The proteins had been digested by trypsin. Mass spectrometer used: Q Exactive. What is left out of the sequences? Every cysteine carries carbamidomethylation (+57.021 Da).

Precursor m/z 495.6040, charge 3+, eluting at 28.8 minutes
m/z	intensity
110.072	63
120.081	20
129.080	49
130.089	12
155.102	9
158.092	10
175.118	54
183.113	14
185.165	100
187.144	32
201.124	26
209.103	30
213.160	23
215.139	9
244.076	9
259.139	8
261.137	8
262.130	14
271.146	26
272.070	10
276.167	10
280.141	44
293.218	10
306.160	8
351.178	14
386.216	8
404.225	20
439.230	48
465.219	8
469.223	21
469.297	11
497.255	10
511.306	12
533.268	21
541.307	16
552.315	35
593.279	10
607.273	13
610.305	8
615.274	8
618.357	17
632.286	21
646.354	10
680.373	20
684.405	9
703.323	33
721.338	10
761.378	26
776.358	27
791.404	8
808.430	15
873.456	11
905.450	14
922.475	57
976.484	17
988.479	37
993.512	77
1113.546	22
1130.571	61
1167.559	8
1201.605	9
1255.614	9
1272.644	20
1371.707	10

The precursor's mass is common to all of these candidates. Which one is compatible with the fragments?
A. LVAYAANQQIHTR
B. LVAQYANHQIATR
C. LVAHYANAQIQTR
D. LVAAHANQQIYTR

Result: D, LVAAHANQQIYTR.

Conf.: very strong
Peak annotations: 110.072 (immonium H), 158.092 (y1-NH3), 175.118 (y1), 185.165 (a2), 209.103 (internal AH), 213.160 (b2), 259.139 (y2-NH3), 276.167 (y2), 280.141 (internal AAH), 351.178 (internal AAHA), 439.230 (y3), 497.255 (y8++), 533.268 (internal QQIY), 552.315 (y4), 680.373 (y5), 791.404 (y6-NH3), 808.430 (y6), 905.450 (y7-NH3), 922.475 (y7), 976.484 (y8-NH3), 993.512 (y8), 1113.546 (y9-NH3), 1130.571 (y9), 1201.605 (y10), 1255.614 (y11-NH3), 1272.644 (y11), 1371.707 (y12)